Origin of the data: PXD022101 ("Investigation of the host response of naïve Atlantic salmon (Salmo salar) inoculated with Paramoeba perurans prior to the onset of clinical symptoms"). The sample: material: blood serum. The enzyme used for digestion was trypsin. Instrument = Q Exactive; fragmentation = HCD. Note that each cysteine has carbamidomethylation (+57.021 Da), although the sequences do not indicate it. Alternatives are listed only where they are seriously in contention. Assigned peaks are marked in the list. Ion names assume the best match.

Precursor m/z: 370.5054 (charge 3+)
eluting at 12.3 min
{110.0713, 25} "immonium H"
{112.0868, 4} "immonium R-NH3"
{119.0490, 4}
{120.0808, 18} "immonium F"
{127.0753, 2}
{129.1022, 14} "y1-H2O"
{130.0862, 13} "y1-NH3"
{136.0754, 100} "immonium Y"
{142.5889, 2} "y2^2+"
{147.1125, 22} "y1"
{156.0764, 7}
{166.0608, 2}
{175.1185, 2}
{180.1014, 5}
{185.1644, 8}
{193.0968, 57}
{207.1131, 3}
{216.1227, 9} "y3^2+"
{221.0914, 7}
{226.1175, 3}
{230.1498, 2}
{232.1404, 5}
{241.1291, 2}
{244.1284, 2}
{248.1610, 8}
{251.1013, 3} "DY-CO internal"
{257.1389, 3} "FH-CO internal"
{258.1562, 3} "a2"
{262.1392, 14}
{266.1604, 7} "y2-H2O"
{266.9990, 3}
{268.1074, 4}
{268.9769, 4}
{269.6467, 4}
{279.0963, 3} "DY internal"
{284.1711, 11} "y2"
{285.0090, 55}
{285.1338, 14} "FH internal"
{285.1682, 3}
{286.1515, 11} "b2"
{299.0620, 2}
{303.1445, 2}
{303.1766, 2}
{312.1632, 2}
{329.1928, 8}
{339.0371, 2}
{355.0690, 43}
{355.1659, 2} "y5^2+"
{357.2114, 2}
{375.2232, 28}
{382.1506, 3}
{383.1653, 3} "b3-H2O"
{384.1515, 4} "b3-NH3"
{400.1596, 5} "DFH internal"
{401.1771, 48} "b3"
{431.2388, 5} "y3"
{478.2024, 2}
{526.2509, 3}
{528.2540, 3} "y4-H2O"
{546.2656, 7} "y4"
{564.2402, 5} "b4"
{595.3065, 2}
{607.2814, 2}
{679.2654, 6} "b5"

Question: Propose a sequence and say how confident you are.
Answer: REDYDFHK
P(correct): 99%
Could also be: none found

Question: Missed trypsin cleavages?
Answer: Missed cleavage count: 1; located after R1.

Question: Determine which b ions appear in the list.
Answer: b2, b3, b4 and b5.

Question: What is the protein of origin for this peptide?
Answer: Aminopeptidase W07G4.4 (LOC106585072, A0A1S3PFY6), residues 430 to 437 (not unique: other genes encoding it, 1).